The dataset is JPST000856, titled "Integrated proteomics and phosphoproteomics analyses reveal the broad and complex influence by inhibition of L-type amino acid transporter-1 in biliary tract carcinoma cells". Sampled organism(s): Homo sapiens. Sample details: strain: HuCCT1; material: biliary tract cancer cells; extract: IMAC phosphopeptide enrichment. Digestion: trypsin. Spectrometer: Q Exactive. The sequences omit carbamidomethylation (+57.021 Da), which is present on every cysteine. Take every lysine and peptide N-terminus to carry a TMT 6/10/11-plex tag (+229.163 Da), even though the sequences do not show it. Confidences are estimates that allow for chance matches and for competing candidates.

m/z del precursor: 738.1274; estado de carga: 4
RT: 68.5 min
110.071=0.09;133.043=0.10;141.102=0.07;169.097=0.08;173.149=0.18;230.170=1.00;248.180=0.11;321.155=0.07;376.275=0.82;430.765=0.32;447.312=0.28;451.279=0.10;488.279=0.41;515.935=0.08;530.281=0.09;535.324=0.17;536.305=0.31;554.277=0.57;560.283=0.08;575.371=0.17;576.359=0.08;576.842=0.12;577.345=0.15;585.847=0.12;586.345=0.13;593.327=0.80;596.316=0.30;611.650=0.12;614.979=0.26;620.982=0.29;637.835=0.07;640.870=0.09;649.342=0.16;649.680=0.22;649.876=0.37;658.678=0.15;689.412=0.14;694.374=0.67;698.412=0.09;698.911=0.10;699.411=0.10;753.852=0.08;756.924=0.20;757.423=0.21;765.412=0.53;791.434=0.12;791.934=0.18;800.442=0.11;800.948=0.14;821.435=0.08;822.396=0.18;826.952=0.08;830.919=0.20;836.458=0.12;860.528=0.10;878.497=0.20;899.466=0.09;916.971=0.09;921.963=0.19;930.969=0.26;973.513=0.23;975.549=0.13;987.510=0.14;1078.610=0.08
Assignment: TKGDDTDT[+79.9663]RDDISILATGCK
Certainty: 95%
Not ruled out: TKGDDT[+79.9663]DTRDDISILATGCK, probability 5%
Positional isomers that this scan does not fully resolve.
Molecular formula: C111[13C]12H209N29[15N]3O46PS; Monoisotopic mass: 2948.4771 Da; Precursor error: +1.2 ppm; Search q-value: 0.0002; Taxon: Homo sapiens; Residues whose order the peaks leave open: T1-D4, T6-D7, T8-I12, S13-I14
Peak annotations (top candidate): y1 (376.275); y2 (536.305); y3 (593.327); y4 (694.374); y5 (765.412); y6 (878.497); y8 (1078.610); b4 (860.528); b4++ (430.765); b5 (975.549); b5++ (488.279); b7++ (596.316); b8-H3PO4++ (637.835); b11-H3PO4++ (830.919); b13-H3PO4++ (930.969); b14-H3PO4++ (987.510); imm. C(cam) (133.043); cleaved tag (230.170)